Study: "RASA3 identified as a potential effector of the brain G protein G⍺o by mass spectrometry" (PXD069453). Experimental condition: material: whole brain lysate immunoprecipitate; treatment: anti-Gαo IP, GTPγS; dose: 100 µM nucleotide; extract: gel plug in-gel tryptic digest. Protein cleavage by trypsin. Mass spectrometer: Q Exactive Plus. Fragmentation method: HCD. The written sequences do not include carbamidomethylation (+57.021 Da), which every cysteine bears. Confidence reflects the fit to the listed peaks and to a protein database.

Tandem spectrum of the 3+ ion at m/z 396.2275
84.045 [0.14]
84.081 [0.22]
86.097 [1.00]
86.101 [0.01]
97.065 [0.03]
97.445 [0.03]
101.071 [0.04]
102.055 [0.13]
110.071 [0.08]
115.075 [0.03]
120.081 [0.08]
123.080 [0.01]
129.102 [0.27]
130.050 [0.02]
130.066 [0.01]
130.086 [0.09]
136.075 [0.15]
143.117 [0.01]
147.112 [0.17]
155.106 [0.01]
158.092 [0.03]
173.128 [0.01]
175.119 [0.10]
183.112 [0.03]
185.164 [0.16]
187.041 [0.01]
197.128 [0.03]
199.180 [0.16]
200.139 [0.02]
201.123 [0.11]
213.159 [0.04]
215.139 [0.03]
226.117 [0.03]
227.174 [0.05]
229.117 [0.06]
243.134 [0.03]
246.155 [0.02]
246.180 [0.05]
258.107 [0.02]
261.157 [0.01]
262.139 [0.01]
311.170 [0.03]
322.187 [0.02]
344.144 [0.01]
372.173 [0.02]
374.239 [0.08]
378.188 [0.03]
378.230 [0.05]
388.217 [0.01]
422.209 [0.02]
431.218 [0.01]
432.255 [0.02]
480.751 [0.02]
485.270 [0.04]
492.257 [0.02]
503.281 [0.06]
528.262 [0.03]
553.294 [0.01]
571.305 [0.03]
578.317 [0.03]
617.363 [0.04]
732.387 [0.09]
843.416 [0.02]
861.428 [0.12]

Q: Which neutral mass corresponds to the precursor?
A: Subtract 1.00728 from the m/z and multiply the result by 3: 1185.661 Da.

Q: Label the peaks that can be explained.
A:
immonium L/I: 86.097
y1-H2O: 129.102
immonium K-NH3: 84.081
y1: 147.112
int. LV-CO: 185.164
a2: 199.180
immonium E-H2O: 84.045
immonium E: 102.055
y7: 861.428
int. VE-CO: 201.123
y1-NH3: 130.086
y6: 732.387
int. VE: 229.117
b2: 227.174
y5: 617.363
int. LV: 213.159
y7-H2O: 843.416
y8^2: 480.751
y7-H2O^2: 422.209
int. VED: 344.144
y7^2: 431.218
y2: 262.139

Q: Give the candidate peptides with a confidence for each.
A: LLVEDLNKDK
How sure: very strong